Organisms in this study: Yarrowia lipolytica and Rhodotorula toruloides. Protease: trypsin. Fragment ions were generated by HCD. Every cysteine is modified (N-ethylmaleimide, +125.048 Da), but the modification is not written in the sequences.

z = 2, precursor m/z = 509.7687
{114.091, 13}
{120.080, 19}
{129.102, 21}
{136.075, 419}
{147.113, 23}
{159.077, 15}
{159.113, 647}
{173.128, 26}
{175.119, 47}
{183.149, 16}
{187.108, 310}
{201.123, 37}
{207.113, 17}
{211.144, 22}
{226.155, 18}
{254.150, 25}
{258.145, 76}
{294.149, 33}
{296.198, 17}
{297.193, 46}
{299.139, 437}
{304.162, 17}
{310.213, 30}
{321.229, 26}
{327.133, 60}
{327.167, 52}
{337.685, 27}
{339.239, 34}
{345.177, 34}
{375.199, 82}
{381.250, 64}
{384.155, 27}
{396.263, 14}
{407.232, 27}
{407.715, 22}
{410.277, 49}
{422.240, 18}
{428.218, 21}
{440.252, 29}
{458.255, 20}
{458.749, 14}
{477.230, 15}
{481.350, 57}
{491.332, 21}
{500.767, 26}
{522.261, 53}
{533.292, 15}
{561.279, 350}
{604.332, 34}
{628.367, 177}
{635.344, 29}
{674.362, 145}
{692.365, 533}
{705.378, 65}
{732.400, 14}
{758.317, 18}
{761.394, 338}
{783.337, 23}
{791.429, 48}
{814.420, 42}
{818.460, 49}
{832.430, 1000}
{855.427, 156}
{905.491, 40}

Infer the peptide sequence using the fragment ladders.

The precursor has m/z 509.7687 and charge 2+, which gives a neutral mass of 1017.523 Da.

Reading the y ions from the C-terminus, with water plus a proton (19.018) as the start:
y1 175.119: +156.101 = R
y2 304.162: +129.043 = E
y3 375.199: +71.037 = A
y4 561.279: +186.080 = W
y5 674.362: +113.083 = L/I
y6 761.394: +87.032 = S
y7 832.430: +71.036 = A
MH+ minus the last y ion: 186.10 = possibly S + V (order not shown)

From the N-terminus, the b series, with one proton (1.007) as its origin:
b2 187.108: +186.101 = possibly S + V (order not shown)
b3 258.145: +71.037 = A
b4 345.177: +87.032 = S

These singly charged ions give only part of the sequence: <186.101>ASLWAER. L = Leu or Ile.

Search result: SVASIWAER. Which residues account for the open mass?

SV accounts for the 186.101 gap (calc. 186.100).
The peptide's calculated mass is 1017.524 Da.

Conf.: 99%
Peaks accounted for:
159.08  AS internal
159.11  a2
173.13  SI-28 internal
175.12  y1
187.11  b2
201.12  SI internal
258.15  b3
304.16  y2
327.17  b4-18
337.69  y5^2
345.18  b4
375.20  y3
407.72  y7-18^2
440.25  b5-18
500.77  p-18^2
561.28  y4
674.36  y5
761.39  y6
814.42  y7-18
832.43  y7
Likely co-fragmented peptide: YYGLDLM(+15.99)K [z=2] - y1 147.11, y2 294.15, b2 327.13, b3 384.16, y3 407.23, y4 522.26, y5 635.34, y6 692.37, y7 855.43